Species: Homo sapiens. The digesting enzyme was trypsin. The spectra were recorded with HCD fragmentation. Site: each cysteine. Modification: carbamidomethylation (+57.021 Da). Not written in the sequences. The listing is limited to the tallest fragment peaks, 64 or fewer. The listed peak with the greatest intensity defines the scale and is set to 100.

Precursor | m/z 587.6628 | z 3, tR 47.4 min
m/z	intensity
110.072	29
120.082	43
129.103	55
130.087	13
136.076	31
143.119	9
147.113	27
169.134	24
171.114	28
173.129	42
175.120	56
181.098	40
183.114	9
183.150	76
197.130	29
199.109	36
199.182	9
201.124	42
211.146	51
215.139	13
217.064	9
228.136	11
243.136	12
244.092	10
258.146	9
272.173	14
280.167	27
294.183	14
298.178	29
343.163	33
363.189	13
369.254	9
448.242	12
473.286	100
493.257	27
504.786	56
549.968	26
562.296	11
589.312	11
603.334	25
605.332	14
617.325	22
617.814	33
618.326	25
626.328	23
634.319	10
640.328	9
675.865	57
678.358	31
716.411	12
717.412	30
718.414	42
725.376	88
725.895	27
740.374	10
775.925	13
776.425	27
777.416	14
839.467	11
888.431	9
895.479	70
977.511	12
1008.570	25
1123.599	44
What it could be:
- LPTVVQDLGLHDGIQR, probability 0.99
Modifications: none
Share of listed intensity explained: 63%
Observed mass: 1759.967 Da
Stretches of unproven order: T3-V4, G9-L10, H11-D12, G13-Q15
Fragment matches: Imm-H = 110.072; int. LG-CO = 143.119; int. LG = 171.114; int. TV-CO = 173.129; y1 = 175.120; int. PT-H2O = 181.098; int. TV-H2O = 183.114; a2 = 183.150; int. PT = 199.109; int. TV = 201.124; b2 = 211.146; int. VQ = 228.136; int. PTV-H2O = 280.167; b3-H2O = 294.183; int. PTV = 298.178; int. VQD = 343.163; y6++ = 363.189; y8++ = 448.242; y4 = 473.286; y9++ = 504.786; y15+++ = 549.968; y10++ = 562.296; y11-H2O++ = 617.325; y11-NH3++ = 617.814; y11++ = 626.328; y12++ = 675.865; y6 = 725.376; y14++ = 775.925; y8 = 895.479; y9 = 1008.570; y10 = 1123.599